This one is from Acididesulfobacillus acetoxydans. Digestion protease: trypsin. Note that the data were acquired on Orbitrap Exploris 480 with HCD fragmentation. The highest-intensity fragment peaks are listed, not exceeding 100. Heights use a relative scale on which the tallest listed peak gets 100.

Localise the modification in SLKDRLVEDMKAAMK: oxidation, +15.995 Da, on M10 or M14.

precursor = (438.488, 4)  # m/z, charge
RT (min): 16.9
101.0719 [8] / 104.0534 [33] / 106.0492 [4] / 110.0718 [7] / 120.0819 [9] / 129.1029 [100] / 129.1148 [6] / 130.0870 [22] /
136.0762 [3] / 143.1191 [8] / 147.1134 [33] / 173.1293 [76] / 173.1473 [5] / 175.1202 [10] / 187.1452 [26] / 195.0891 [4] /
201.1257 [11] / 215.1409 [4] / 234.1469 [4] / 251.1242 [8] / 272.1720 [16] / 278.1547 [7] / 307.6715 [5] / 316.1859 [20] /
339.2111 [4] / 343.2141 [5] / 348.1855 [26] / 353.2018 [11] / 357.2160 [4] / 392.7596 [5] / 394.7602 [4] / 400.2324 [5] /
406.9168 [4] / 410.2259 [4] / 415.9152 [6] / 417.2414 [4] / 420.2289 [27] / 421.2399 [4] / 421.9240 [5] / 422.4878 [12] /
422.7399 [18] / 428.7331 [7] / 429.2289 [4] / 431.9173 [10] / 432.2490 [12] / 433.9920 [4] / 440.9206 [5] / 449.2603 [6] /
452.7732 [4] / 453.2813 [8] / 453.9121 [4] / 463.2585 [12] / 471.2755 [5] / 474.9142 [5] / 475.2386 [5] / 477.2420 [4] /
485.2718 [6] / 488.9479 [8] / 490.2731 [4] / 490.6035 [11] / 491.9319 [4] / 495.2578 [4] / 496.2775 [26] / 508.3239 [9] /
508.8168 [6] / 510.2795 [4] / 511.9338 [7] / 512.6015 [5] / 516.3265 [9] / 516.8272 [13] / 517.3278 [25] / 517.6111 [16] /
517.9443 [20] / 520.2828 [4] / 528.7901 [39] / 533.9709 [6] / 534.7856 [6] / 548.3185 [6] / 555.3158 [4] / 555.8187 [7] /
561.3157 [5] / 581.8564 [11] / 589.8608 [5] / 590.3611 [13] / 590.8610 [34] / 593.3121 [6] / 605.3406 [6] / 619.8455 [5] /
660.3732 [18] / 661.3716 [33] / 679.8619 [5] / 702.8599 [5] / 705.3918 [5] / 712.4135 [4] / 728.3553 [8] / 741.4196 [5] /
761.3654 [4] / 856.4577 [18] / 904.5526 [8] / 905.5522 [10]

The modified site is M10, giving SLKDRLVEDM[Oxidation]KAAMK. For y(2)+ at 278.1547, y(4)+ at 420.2289 and y(5)+ at 548.3185, M10 gives a match and placement on M14 gives none.

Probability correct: 99%
Peak labels: y(1)-H2O+ at 129.1029; a(2)+ at 173.1293; b(9)++ at 528.7901; M immonium at 104.0534; y(1)+ at 147.1134; y(4)+ at 420.2289; y(6)++ at 348.1855; y(1)-NH3+ at 130.0870; y(6)-CH4SO++ at 316.1859; y(13)+++ isotope at 517.9443; p-CH4SO++++ isotope at 422.7399; y(13)+++ at 517.6111; p-CH4SO++++ at 422.4878; b(2)+ at 201.1257; y(2)+ at 278.1547; R immonium at 129.1148; y(5)+ at 548.3185; y(12)+++ at 474.9142; KDR internal at 400.2324; y(12)-H2O++ at 702.8599; b(8)++ at 471.2755; b(6)++ at 357.2160; b(9)-NH3++ at 520.2828; b(13)+++ at 491.9319